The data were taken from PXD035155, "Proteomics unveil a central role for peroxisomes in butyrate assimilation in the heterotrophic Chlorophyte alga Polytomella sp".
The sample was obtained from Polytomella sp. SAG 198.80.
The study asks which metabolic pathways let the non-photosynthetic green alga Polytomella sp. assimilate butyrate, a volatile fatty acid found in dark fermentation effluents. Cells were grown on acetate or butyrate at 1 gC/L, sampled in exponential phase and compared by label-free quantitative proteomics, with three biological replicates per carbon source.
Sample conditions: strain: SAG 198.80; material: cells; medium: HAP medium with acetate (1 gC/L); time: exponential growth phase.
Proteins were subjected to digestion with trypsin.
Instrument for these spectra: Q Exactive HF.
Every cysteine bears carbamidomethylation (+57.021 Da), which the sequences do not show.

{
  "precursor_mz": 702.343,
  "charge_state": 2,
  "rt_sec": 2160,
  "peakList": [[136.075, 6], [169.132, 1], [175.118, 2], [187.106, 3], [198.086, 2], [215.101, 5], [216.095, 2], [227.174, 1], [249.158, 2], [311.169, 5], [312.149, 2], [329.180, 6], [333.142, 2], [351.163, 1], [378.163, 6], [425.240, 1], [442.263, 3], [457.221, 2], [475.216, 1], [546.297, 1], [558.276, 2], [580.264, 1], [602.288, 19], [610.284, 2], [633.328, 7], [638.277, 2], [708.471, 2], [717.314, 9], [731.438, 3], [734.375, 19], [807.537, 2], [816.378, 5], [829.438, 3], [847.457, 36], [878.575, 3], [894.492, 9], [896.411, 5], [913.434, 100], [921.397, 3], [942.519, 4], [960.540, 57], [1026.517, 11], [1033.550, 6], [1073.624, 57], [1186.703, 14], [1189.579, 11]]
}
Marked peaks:
immonium Y: 136.075
y1: 175.118
a2: 187.106
b2: 215.101
b3: 378.163
y7++: 457.221
int(PVDY): 475.216
y4: 602.288
int(PVDYY): 638.277
y5: 717.314
y6: 816.378
y7-NH3: 896.411
y7: 913.434
y8: 1026.517
y9: 1189.579
Candidates, best first: {"DVYIPVDYYTR": "99%"}
Mods: none
Theoretical neutral mass: 1402.6769 Da
Share of listed intensity explained: 42%
Backbone bonds with an ion: 7 of 10
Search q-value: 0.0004
Measured neutral mass: 1402.671 Da
Order not shown by the fragments: D1-V2, Y8-T10
Apparently also in the isolation window: NTIIILTSNLGSR (2+, m/z 701.40): b2 216.095, b3 329.180, b4 442.263, y5 546.297, y6 633.328, y7 734.375, y8 847.457, y9 960.540, y10 1073.624, y11 1186.703